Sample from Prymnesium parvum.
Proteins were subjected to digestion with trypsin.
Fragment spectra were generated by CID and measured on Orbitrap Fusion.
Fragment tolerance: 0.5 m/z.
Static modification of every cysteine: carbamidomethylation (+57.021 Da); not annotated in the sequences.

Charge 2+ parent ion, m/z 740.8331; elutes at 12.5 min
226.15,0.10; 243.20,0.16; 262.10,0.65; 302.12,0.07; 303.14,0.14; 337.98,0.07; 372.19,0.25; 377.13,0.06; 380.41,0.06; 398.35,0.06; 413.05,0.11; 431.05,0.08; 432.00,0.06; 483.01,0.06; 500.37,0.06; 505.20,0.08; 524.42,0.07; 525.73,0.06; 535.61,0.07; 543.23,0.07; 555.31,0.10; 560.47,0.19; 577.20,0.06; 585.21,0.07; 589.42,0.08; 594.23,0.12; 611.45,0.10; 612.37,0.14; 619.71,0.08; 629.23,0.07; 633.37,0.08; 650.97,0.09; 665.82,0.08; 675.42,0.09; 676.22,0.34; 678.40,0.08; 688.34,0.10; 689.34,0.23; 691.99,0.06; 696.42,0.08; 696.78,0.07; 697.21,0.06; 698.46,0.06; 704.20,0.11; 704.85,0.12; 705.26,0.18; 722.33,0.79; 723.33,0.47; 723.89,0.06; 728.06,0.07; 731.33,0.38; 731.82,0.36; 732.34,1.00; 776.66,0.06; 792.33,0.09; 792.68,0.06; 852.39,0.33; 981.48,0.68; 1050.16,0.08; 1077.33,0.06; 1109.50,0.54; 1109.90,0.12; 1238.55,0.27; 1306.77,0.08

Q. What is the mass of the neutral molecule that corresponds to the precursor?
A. M = (m/z − 1.00728) × 2 = 1479.652 Da.

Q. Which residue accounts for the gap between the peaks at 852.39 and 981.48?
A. The peaks are 129.09 apart, matching glutamate (E) with residue mass 129.04.

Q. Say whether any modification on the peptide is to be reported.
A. No modification to report.

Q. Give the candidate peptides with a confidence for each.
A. NQEKEYEEQQR
Assignment confidence: 99%

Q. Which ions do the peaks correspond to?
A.
ion	m/z
y7	981.48
y8	1109.50
parent-H2O++	731.82
y6	852.39
y9	1238.55
b3	372.19
y5	689.34
y4	560.47
b2	243.20
b5-NH3	612.37
y2	303.14
b2-NH3	226.15
y8++	555.31
b6	792.33
y9++	619.71
b10	1306.77
y4-NH3	543.23
b5	629.23
b8++	525.73
b4	500.37

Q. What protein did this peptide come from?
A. ATPase family AAA domain-containing protein (AB1Y20_008899, A0AB34K0K4), residues 110 to 120.

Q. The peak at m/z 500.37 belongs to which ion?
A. The peak at m/z 500.37 is the ion b4, which here means the first 4 residues (NQEK), charge 1+.